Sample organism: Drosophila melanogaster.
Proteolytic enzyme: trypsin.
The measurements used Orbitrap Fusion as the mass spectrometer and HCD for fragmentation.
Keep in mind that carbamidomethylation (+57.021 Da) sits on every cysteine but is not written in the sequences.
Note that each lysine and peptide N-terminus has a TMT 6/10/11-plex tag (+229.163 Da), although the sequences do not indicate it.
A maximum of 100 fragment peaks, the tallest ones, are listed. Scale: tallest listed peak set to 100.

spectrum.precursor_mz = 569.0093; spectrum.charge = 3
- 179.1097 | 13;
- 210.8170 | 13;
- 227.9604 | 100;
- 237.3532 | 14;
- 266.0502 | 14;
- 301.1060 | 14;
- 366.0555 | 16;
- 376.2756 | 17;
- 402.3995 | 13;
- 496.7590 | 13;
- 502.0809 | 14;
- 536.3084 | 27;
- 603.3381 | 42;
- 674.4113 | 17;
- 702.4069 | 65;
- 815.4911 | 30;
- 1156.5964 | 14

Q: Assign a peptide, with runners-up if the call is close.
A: LMEVIILQCK
P(correct): 0.99

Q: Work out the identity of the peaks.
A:
| m/z | ion |
|---|---|
| 702.4069 | b4 |
| 603.3381 | b3 |
| 815.4911 | b5 |
| 536.3084 | y2 |
| 674.4113 | a4 |
| 376.2756 | y1 |

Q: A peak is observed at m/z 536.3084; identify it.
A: The ion at m/z 536.3084 is y2, corresponding to the last 2 residues (CK), charge 1+.

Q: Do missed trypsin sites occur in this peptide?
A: None.

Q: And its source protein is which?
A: GH01576p (msk, Q86NK4), residues 740 to 749.